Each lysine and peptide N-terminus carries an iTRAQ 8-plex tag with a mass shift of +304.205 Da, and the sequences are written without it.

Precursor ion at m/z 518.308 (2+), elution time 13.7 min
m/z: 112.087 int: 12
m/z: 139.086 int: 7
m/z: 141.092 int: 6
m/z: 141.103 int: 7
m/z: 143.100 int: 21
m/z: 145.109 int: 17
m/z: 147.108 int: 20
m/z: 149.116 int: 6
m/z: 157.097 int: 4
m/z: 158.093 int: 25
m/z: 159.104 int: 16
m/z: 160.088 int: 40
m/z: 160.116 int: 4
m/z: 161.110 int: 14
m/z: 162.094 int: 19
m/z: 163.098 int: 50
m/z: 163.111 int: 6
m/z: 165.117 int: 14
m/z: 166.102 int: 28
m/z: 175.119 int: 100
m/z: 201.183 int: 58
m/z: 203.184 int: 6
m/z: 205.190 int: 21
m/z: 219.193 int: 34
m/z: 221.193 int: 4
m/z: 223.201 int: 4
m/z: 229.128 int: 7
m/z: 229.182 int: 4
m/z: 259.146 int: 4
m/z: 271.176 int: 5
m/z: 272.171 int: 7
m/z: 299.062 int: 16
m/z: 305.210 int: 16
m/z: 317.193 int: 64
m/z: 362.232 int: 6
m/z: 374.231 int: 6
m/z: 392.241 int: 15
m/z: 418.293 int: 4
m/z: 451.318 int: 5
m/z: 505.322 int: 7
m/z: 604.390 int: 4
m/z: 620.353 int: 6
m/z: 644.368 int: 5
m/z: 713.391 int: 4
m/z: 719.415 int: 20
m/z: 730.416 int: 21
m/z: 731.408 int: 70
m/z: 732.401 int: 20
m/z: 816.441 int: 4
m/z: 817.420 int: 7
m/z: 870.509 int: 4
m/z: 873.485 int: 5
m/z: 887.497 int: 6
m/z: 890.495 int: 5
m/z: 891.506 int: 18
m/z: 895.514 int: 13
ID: SIVDAAR
Probability correct: 0.90
Molecular formula: C37[13C]7H78N13[15N]O14; Calculated mass: 1034.6027 Da; Intensity explained: 30%; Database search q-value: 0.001; Source protein: Eukaryotic translation initiation factor 3 subunit A (EIF3A, A0A3Q1F727); Residues: 470-476
Fragment ions:
- 175.119: y1 +R
- 317.193: y3 +AA
- 644.368: y6 +IVD
- 392.241: b1 +S
- 505.322: b2 +I
- 604.390: b3 +V
- 719.415: b4 +D
- 158.093: y1-NH3
- 229.128: y2-NH3
- 112.087: Imm-R-NH3
- 305.210: tag ion

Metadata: Material from Acanthochromis polyacanthus was analysed. Conditions of this sample: material: whole brain; time: juvenile, 5 weeks old; extract: protein, tryptic peptides, SCX fractionated; mixed channels: control and elevated CO2 (short-term, long-term, inter-generational) for sensitive and tolerant parental phenotypes. For digestion, trypsin was used. Acquired on Q Exactive HF.